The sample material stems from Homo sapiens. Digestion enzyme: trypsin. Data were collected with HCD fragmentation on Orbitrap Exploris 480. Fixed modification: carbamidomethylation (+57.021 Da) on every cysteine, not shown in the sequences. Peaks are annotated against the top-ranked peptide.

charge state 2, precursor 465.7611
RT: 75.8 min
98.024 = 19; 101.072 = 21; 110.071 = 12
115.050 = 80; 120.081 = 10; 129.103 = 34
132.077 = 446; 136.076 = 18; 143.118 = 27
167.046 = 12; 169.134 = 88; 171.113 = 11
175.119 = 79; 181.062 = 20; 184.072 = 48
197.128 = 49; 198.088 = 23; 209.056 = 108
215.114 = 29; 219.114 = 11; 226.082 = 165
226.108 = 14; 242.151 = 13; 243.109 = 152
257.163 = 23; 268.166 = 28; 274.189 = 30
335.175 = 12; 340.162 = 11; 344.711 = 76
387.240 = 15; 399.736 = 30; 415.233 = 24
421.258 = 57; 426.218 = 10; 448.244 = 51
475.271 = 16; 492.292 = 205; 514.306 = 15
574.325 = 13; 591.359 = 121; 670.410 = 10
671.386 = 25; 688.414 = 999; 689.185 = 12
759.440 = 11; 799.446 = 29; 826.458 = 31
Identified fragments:
y1: 175.119
y2: 274.189
y3: 421.258
y4: 492.292
y5: 591.359
y6: 688.414
y6++: 344.711
b2: 243.109
b3: 340.162
y2-NH3: 257.163
y4-NH3: 475.271
y6-NH3: 671.386
y7-NH3: 799.446
b2-NH3: 226.082
a2: 215.114
internal VA-CO: 143.118
internal PV-CO: 169.134
internal VA: 171.113
internal PV: 197.128
internal AF: 219.114
internal PVA: 268.166
internal PVAF: 415.233
internal PVAFV: 514.306
Q immonium: 101.072
F immonium: 120.081
Rank 1: NQPVAFVR (0.99)
PTMs: none; Formula: C42H67N13O11; Calculated monoisotopic mass: 929.5083 Da; Share of listed intensity explained: 69%; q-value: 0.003; Source protein: SRA stem-loop-interacting RNA-binding protein, mitochondrial (SLIRP, Q9GZT3); Location: 17-24; Protein's organism: Homo sapiens; Measured neutral mass: 929.508 Da; Specificity: one end was not made by the enzyme